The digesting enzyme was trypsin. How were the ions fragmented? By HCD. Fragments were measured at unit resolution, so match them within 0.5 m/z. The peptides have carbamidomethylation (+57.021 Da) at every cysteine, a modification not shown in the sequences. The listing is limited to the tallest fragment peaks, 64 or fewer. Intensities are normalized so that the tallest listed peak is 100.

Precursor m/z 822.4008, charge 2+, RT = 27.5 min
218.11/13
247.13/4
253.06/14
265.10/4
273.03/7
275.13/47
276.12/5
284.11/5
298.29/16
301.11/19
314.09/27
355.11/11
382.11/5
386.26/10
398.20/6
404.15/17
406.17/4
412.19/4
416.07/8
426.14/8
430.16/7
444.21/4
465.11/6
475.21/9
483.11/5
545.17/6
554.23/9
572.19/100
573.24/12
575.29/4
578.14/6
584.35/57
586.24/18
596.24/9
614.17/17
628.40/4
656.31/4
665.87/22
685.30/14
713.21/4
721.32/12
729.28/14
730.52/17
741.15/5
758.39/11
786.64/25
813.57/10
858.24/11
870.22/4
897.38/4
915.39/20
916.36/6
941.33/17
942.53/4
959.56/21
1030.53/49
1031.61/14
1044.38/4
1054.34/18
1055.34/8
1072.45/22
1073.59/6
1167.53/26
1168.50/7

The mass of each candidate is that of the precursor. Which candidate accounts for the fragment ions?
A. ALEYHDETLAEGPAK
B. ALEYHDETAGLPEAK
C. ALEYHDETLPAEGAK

It's C: ALEYHDETLPAEGAK. How many b and y ions match? 17 for A, 16 for B and 20 for C.

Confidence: confident, 99%
What each peak is: 218.11 -> y2; 275.13 -> y3; 314.09 -> b3; 404.15 -> y4; 475.21 -> y5; 554.23 -> y6-H2O; 572.19 -> y6; 573.24 -> y6 isotope; 584.35 -> y11++; 586.24 -> a5; 596.24 -> b5-H2O; 614.17 -> b5; 665.87 -> y12++; 685.30 -> y7; 721.32 -> y13-H2O++; 729.28 -> b6; 730.52 -> y13++; 813.57 -> precursor-H2O++; 858.24 -> b7; 897.38 -> y9-H2O; 915.39 -> y9; 916.36 -> y9 isotope; 941.33 -> b8-H2O; 1030.53 -> y10; 1031.61 -> y10 isotope; 1044.38 -> a9; 1054.34 -> b9-H2O; 1055.34 -> b9-H2O isotope; 1072.45 -> b9; 1073.59 -> b9 isotope; 1167.53 -> y11; 1168.50 -> y11 isotope